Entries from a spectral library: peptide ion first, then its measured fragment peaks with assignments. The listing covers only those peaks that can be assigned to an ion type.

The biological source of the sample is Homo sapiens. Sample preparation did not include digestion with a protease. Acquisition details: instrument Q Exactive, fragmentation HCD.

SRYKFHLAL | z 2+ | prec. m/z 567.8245
120.081 99 immonium F
132.102 58 y1
136.075 74 immonium Y
185.128 127 y2-H2O
203.139 97 y2
223.155 42 HL-CO internal
227.114 70 b2-NH3
244.140 47 b2
251.150 83 HL internal
285.134 37 FH internal
316.222 26 y3
401.211 50 b6-H2O++
401.705 36 b6-NH3++
410.216 550 b6++
457.753 62 b7-H2O++
466.758 999 b7++
493.270 53 b8-H2O++
502.277 626 b8++
535.298 59 b4
558.820 86 p-H2O++
600.348 30 y5
654.372 38 a5
664.355 78 b5-H2O
682.366 66 b5
791.429 69 a6
802.400 25 b6-NH3
819.425 222 b6
904.512 24 a7
932.508 34 b7
Confidence: 99%